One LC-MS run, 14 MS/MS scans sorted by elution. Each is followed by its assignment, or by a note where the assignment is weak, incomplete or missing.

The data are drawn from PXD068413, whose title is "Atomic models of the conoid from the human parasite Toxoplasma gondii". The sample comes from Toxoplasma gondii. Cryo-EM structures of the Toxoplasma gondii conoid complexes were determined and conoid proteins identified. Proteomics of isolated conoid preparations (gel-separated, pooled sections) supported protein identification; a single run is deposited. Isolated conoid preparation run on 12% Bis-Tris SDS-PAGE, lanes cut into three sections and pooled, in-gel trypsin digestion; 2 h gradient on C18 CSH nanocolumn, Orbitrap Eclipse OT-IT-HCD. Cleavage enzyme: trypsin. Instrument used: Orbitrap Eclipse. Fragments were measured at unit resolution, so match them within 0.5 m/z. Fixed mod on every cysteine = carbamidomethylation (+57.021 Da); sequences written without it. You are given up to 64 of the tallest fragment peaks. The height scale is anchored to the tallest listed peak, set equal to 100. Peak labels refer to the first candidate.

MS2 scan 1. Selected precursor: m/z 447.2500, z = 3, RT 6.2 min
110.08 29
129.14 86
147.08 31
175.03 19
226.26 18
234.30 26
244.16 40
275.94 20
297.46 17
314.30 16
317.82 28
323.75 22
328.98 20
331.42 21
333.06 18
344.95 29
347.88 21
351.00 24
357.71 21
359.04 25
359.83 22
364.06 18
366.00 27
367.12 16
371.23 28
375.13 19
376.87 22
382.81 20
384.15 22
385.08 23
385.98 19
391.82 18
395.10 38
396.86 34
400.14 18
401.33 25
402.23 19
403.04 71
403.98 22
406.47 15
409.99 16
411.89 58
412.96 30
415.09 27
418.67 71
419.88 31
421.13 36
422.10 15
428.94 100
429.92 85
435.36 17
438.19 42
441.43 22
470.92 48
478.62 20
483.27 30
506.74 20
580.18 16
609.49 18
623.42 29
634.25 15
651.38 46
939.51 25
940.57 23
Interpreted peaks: nothing assigned
ID: no reliable match

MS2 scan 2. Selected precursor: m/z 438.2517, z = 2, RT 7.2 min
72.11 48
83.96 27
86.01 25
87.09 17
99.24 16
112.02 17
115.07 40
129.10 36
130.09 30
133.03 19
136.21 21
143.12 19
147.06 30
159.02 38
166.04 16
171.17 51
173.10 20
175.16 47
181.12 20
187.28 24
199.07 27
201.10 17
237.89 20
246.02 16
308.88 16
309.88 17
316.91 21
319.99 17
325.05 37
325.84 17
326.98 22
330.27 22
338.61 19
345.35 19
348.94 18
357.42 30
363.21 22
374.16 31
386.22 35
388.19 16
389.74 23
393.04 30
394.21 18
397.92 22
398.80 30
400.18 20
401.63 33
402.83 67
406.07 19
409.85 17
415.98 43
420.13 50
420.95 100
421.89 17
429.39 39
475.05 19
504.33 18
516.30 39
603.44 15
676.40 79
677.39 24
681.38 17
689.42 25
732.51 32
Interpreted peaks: nothing assigned
ID: not identified

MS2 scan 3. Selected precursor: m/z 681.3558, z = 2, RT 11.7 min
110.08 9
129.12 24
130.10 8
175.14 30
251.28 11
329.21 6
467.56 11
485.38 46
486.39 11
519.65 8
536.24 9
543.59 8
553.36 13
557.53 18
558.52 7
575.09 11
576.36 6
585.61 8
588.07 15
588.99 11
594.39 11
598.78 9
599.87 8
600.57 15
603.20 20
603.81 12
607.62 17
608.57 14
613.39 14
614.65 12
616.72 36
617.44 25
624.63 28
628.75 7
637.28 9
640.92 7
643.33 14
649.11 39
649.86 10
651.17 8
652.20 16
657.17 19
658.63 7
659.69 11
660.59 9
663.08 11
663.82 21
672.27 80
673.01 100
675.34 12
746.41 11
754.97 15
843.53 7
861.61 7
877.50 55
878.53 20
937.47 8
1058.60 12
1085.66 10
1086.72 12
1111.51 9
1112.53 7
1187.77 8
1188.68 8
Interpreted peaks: nothing assigned
ID: unidentified

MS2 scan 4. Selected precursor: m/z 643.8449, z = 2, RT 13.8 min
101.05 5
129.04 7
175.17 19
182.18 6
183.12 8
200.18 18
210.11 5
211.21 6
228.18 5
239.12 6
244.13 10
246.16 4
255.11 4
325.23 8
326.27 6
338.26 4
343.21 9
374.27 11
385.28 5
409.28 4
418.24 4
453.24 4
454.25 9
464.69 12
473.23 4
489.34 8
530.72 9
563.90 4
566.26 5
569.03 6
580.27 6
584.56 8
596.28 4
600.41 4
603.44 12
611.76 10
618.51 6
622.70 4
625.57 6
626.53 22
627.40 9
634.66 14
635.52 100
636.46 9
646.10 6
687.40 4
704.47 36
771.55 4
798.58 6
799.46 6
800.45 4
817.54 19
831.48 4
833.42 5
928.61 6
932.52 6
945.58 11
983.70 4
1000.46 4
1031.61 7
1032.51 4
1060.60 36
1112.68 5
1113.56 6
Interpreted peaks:
175.17: y1 +R
418.24: y3 +NE
489.34: y4 +A
618.51: y5 +E
833.42: y7 +SQ
932.52: y8 +V
1031.61: y9 +V
454.25: b4
798.58: b7 +SQE
983.70: b9 +AN
1112.68: b10 +E
600.41: y5-H2O
239.12: b2-NH3
338.26: b3-NH3
228.18: a2
634.66: p-H2O^2
1032.51: y9 M+1
ID: VRVVSQEANER
Chance of being right: 98%
Alternative assignments: -
Modified residues: none; Error: +1.1 ppm

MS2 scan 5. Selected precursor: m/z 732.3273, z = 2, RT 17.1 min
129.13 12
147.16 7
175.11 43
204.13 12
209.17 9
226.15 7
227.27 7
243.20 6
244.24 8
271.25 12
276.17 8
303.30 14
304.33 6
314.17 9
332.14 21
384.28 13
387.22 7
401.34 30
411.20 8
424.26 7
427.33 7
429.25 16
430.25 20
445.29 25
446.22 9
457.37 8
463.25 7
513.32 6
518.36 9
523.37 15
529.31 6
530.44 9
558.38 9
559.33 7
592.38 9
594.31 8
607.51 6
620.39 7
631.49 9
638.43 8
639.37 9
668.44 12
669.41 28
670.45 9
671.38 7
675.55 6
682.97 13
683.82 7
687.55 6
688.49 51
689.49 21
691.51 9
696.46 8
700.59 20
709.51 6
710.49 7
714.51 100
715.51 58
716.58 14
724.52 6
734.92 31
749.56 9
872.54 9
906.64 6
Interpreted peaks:
147.16: y1 +K
303.30: y2 +R
523.37: y4 +GY
638.43: y5 +D
709.51: y6 +A
872.54: y7 +Y
639.37: y10^2 +EEM(ox)
682.97: y11^2 +S
445.29: b4
592.38: b5 +M(ox)
129.13: y1-H2O
620.39: y5-H2O
691.51: y6-H2O
427.33: b4-H2O
446.22: b4 M+1
ID: VSEEM(ox)YADGYRK
Chance of being right: 90%
Alternative assignments: -
Modified residues: oxidation on M5; Error: +0.1 ppm

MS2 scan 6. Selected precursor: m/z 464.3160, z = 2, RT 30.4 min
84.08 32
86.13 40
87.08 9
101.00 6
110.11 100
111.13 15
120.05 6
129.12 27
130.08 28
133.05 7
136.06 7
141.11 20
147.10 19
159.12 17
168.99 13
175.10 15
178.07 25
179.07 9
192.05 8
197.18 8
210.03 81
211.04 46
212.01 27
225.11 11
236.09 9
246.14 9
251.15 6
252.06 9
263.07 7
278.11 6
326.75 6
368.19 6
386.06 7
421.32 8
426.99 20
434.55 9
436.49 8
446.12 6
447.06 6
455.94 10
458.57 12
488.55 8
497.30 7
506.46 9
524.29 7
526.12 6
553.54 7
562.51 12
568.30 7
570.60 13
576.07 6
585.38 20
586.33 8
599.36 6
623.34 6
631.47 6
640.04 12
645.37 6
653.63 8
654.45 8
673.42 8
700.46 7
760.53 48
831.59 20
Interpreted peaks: nothing assigned
ID: not identified

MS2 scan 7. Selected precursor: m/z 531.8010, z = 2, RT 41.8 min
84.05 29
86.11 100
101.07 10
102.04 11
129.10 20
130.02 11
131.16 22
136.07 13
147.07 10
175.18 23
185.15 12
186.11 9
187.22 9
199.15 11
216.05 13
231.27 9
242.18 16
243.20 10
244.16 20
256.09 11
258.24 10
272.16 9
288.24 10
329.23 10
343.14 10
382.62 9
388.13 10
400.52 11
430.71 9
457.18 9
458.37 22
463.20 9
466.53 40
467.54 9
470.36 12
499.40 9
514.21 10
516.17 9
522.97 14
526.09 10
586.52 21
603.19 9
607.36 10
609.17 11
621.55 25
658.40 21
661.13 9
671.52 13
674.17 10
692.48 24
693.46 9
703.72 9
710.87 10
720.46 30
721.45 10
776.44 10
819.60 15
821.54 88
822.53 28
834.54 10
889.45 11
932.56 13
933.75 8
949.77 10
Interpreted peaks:
175.18: y1 +R
288.24: y2 +L
458.37: y4 +AV
621.55: y5 +Y
692.48: y6 +A
821.54: y7 +E
242.18: b2 +IQ
932.56: y8-NH3
466.53: y8-H2O^2
658.40: b6-H2O
522.97: p-H2O^2
136.07: imm(Y)
693.46: y6 M+1
822.53: y7 M+1
933.75: y8-NH3 M+1
ID: IQEAYAVLR
Chance of being right: 99%
Alternative assignments: -
Modified residues: none; Error: +0.5 ppm

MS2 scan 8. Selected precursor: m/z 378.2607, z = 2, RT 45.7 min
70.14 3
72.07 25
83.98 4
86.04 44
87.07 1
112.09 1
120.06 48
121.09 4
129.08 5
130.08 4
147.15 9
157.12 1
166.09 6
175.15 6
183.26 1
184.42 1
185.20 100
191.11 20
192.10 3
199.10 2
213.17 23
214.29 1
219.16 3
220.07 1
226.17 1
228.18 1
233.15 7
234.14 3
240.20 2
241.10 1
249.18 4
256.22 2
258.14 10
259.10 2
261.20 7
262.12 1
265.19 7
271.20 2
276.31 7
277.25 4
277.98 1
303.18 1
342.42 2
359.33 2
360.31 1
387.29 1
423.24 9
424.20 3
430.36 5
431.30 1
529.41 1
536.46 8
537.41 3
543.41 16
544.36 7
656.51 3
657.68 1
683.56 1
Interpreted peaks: nothing assigned
ID: no reliable match

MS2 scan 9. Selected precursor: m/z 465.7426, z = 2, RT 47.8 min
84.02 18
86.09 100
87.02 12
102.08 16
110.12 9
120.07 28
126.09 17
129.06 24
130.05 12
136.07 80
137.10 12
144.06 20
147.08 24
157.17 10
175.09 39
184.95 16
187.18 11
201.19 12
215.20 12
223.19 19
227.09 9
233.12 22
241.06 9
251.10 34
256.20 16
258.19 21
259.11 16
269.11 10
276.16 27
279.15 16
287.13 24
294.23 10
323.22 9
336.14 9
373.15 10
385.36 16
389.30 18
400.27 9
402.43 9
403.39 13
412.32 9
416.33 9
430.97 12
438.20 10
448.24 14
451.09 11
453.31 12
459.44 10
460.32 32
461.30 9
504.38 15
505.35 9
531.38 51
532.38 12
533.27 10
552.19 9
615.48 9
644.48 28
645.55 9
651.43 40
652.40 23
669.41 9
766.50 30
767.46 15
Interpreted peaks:
175.09: y1 +R
460.32: y3 +ER
531.38: y4 +A
644.48: y5 +L
287.13: b4
400.27: b5 +L
157.17: y1-H2O
269.11: b4-H2O
144.06: a3
86.09: imm(L/I)
461.30: y3 M+1
532.38: y4 M+1
645.55: y5 M+1
ID: GGGDLAERR
Chance of being right: 30%
Alternative assignments: something else - 70%

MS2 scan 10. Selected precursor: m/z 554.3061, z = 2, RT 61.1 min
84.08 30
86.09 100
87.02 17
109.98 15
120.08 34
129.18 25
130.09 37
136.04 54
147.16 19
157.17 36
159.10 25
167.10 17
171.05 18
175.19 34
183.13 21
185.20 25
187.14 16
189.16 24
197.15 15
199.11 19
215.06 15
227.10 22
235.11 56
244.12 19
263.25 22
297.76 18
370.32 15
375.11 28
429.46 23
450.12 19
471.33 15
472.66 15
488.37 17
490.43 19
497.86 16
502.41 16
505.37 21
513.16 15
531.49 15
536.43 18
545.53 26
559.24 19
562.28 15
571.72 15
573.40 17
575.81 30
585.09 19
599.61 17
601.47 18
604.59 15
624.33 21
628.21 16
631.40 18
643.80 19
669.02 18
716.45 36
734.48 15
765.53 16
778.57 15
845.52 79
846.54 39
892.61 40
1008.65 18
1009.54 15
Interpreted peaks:
175.19: y1 +R
488.37: y4 +LLS
601.47: y5 +L
716.45: y6 +D
845.52: y7 +E
1008.65: y8 +Y
263.25: b2 +VY
157.17: y1-H2O
471.33: y4-NH3
235.11: a2
545.53: p-H2O^2
86.09: imm(L/I)
136.04: imm(Y)
ID: VYEDLLLSR
Chance of being right: 99%
Alternative assignments: -
Modified residues: none; Error: +0.4 ppm

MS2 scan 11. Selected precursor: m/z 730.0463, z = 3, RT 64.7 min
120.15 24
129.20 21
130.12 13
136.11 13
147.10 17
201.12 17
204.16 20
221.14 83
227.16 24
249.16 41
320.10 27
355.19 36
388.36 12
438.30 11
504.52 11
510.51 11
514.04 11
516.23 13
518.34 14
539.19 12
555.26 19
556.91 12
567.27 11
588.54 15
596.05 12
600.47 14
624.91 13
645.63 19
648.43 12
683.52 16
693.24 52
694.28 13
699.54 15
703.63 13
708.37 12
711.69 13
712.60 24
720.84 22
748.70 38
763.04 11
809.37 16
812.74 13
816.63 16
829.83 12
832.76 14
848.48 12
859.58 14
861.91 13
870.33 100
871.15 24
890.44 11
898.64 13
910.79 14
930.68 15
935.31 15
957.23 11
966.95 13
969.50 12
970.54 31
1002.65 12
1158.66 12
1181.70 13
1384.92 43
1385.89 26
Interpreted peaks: nothing assigned
ID: not identified

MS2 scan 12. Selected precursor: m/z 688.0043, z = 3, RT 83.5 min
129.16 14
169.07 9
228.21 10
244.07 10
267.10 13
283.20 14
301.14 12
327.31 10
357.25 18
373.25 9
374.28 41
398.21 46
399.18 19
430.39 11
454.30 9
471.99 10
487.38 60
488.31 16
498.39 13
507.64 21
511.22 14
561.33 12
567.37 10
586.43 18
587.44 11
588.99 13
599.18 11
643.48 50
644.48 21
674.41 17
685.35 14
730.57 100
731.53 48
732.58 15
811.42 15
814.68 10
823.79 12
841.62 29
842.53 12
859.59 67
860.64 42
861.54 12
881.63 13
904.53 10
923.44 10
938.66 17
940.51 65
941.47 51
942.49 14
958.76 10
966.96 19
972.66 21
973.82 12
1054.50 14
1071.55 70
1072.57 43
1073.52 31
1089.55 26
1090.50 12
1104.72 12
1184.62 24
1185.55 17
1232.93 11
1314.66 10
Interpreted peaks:
374.28: y3 +QAR
674.41: y7
730.57: b16^2
487.38: b16^3
511.22: b17^3 +A
228.21: y2-H2O
357.25: y3-NH3
454.30: b5-H2O
904.53: a10
586.43: y6-NH3 or y19-H2O^3
1184.62: b13-H2O or y13-NH3
ID: DGDALKSSSAGGRGEAAGTQAR
Chance of being right: 30%
Alternative assignments: something else - 70%

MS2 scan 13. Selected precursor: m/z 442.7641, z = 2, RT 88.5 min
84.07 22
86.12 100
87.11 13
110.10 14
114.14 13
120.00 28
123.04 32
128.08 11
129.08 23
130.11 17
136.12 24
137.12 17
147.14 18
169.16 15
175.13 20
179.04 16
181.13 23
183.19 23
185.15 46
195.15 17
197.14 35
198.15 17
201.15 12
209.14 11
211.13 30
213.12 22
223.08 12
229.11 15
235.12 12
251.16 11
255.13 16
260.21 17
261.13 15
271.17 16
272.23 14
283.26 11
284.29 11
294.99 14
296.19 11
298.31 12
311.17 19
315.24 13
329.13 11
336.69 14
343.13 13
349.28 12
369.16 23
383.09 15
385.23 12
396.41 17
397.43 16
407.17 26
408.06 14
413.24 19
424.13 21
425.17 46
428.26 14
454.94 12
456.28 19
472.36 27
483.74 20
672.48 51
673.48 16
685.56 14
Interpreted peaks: nothing assigned
ID: none found

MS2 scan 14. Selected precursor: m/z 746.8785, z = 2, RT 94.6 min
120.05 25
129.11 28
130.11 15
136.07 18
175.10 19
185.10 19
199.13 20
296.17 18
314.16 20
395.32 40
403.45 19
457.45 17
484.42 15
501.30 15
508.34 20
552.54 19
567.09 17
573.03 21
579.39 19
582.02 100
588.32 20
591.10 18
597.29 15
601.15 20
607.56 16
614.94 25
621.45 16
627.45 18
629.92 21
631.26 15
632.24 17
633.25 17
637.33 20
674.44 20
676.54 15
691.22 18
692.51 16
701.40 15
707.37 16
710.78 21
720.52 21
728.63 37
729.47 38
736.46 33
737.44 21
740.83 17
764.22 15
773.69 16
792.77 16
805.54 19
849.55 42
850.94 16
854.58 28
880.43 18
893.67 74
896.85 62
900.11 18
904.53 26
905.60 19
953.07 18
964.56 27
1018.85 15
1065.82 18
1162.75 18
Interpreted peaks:
175.10: y1 +R
736.46: y6
896.85: y7 +C
314.16: b3 +EAL
484.42: b5 +IG
597.29: b6 +I
904.53: b8 +CF
296.17: b3-H2O
579.39: b6-H2O
120.05: imm(F)
905.60: b8 M+1
ID: EALIGICFDDALR
Chance of being right: 25%
Alternative assignments: something else - 75%